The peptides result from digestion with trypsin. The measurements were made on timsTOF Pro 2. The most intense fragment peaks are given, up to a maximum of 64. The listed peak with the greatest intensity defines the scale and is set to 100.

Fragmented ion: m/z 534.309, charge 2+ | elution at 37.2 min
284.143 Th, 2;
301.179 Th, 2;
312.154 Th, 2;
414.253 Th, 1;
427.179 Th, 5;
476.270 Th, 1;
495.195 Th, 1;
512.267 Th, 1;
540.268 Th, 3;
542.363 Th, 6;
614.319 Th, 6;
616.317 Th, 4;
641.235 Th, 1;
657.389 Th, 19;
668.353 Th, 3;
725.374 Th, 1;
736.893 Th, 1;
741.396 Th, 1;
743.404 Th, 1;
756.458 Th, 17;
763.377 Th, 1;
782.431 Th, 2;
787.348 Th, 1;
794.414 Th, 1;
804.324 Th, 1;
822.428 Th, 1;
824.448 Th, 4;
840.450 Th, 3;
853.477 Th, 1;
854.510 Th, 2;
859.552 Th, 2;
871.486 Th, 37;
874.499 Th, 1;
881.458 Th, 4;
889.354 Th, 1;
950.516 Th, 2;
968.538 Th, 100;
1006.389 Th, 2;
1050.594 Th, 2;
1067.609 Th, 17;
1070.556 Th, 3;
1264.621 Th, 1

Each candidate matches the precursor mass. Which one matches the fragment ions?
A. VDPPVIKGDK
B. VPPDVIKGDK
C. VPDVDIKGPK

C; VPDVDIKGPK.

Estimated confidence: confident
Annotation:
968.538,y9
871.486,y8
657.389,y6
756.458,y7
1067.609,p
542.363,y5
427.179,internal PDVD
824.448,b8
540.268,internal PDVDI
312.154,b3
853.477,y8-H2O